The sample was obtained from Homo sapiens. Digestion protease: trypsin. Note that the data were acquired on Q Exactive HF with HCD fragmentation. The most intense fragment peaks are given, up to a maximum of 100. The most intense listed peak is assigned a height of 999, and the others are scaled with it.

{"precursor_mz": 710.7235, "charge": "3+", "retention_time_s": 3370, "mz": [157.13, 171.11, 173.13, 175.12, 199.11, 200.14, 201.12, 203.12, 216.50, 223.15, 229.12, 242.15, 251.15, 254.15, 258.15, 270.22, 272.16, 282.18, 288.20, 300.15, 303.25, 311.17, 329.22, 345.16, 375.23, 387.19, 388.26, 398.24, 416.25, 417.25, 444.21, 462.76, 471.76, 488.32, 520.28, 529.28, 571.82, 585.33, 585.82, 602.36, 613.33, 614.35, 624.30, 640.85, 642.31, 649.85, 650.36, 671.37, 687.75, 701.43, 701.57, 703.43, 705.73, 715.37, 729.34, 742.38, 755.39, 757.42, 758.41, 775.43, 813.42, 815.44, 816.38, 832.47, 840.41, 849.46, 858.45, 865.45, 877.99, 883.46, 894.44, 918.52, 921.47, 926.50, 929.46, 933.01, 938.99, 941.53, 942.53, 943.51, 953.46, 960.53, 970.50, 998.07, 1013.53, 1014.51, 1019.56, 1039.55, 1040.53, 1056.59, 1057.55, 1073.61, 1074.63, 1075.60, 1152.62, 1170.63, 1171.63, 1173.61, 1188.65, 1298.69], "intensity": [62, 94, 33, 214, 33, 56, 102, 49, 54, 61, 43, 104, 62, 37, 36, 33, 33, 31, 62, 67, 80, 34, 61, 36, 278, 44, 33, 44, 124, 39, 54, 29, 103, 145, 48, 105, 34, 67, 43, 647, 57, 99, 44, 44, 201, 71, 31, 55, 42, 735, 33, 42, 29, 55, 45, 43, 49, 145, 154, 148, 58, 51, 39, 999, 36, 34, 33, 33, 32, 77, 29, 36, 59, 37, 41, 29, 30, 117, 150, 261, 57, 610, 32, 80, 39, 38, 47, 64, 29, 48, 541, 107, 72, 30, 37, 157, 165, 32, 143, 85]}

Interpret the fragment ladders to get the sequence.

The neutral mass of the precursor (m/z 710.7235, 3+) is 2129.149 Da.

y series, reading in from the C-terminus, initial value water plus a proton (19.018):
y1 175.12: +156.10 = R
y2 288.20: +113.08 = L/I
y3 375.23: +87.03 = S
y4 488.32: +113.09 = L/I
y5 602.36: +114.04 = N
y6 701.43: +99.07 = V
y7 832.47: +131.04 = M
y8 960.53: +128.06 = Q
y9 1073.61: +113.08 = L/I
y10 1188.65: +115.04 = D
Final y -> MH+: 941.51 = a gap, not read here

b ions in order from the N-terminus, measured from a proton (1.007):
b? 329.22: +328.21 = a gap, not read here
b? 416.25: +87.03 = S
b? 614.35: +198.10 = a gap consistent with P + T
b? 671.37: +57.02 = G
b? 758.41: +87.04 = S
b? 942.53: +184.12 = a gap consistent with A + L/I
b? 1057.55: +115.02 = D
b? 1170.63: +113.08 = L/I
b? 1298.69: +128.06 = Q

Reading, N- to C-terminus: <gap 328.21>S<gap 198.10>GS<gap 184.12>DLQMVNLSLR (unresolved stretches are given as masses). L is written for L/I.

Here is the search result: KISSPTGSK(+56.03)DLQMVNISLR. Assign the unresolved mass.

328.21 Da is KIS, whose residues add up to 328.211.
198.10 Da is PT, whose residues add up to 198.100.
184.12 Da is K(+56.03), whose residues add up to 184.121.
The whole peptide comes to 2129.151 Da, against 2129.149 measured.

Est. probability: 90%
Peak labels: y1 +R (175.12), y2 +L (288.20), y3 +S (375.23), y4 +I (488.32), y5 +N (602.36), y6 +V (701.43), y7 +M (832.47), y8 +Q (960.53), y9 +L (1073.61), y10 +D (1188.65), b3 +KIS (329.22), b4 +S (416.25), b6 +PT (614.35), b7 +G (671.37), b8 +S (758.41), b9 +K(+56.03) (942.53), b9 2+ (471.76), b10 +D (1057.55), b10 2+ (529.28), b11 +L (1170.63), b11 2+ (585.82), b12 +Q (1298.69), b12 2+ (649.85), b13 2+ +M (715.37), y5-NH3 (585.33), y7-NH3 (815.44), y8-NH3 (943.51), y9-NH3 (1056.59), y10-NH3 (1171.63), b4-H2O (398.24), b9-H2O 2+ (462.76), b10-H2O (1039.55), b10-NH3 (1040.53), b10-H2O 2+ (520.28), b11-H2O (1152.62), b12-H2O 2+ (640.85), b15-NH3 2+ (813.42), a4 (388.26), int PT-CO (171.11), int IS-CO (173.13), int PT (199.11), int IS (201.12), int DL (229.12), int LQ (242.15), int SK(+56.03)-H2O (254.15), int SK(+56.03) (272.16), int K(+56.03)D (300.15), int MVN (345.16), int SK(+56.03)D (387.19), int GSK(+56.03)D (444.21), int PTGSK(+56.03)D (642.31)